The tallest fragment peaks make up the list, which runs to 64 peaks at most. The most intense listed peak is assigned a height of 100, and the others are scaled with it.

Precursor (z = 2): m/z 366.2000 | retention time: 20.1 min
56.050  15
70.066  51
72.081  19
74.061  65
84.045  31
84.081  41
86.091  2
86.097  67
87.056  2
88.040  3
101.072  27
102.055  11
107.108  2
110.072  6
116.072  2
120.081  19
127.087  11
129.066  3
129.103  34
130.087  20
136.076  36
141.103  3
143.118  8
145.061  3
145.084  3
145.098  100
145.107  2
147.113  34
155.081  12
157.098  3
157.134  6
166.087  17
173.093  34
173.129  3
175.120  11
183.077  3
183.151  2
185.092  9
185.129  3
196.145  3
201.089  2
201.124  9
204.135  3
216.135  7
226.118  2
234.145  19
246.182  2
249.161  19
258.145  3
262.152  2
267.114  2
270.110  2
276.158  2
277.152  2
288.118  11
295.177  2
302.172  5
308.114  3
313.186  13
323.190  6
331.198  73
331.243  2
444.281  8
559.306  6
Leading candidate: TADLPSK
P(correct): 0.98
Elemental formula: C31H54N8O12
Theoretical neutral mass: 730.3861 Da
Error: -0.9 ppm
Backbone bonds with an ion: 5 of 6
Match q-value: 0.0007
Peak annotations: 70.066 = imm P, 74.061 = a1, 84.081 = imm K-17, 86.097 = imm L/I, 88.040 = imm D, 129.103 = y1-18, 130.087 = y1-17, 145.098 = a2, 147.113 = y1, 155.081 = b2-18, 157.098 = int PS-28, 173.093 = b2, 185.092 = int PS, 216.135 = y2-18, 234.145 = y2, 270.110 = b3-18, 288.118 = b3, 313.186 = y3-18, 331.198 = y3, 444.281 = y4, 559.306 = y5

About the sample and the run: organism=Arabidopsis thaliana. Recorded for this sample: strain: Col-0; genotype: wild type; extract: heat-stable protein fraction. The digesting enzyme was trypsin. Tandem mass spectra were obtained on Q Exactive HF by means of HCD fragmentation.